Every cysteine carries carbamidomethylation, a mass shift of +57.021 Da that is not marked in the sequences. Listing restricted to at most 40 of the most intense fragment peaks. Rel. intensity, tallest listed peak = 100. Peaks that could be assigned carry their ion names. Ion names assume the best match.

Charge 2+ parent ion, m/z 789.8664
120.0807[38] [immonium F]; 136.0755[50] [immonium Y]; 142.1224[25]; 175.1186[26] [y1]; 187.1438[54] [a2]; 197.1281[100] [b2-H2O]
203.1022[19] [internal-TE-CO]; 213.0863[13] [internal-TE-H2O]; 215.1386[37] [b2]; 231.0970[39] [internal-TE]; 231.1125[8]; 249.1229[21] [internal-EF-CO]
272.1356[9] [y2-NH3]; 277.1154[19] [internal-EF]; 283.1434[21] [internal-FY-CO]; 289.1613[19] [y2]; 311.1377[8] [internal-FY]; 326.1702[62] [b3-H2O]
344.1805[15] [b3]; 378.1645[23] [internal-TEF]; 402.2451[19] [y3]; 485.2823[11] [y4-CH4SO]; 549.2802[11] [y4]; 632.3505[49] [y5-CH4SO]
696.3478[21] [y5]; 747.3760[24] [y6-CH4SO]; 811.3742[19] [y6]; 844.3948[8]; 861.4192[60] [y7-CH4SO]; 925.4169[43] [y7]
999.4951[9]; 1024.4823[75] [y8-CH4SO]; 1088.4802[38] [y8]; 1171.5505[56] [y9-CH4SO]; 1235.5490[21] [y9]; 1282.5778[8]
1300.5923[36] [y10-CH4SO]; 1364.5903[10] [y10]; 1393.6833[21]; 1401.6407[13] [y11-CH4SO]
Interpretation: ITEFYNDFM[+15.9949]LNR
ID confidence: 99%
PTMs: oxidation on M9
Elemental formula: C71H103N17O22S
Bond coverage: 10 of 11
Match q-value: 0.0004
Residues whose order the peaks leave open: I1-T2

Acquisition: Species listed for the study: Spodoptera frugiperda and Trichoplusia ni. The sample: strain: Sf21; material: cells; extract: tryptic peptides, high pH reversed-phase prefractionated; method: MaxQuant Andromeda peak list, HCD FTMS. The digest was prepared with trypsin. Note that fragments of known charge are reported as if singly charged.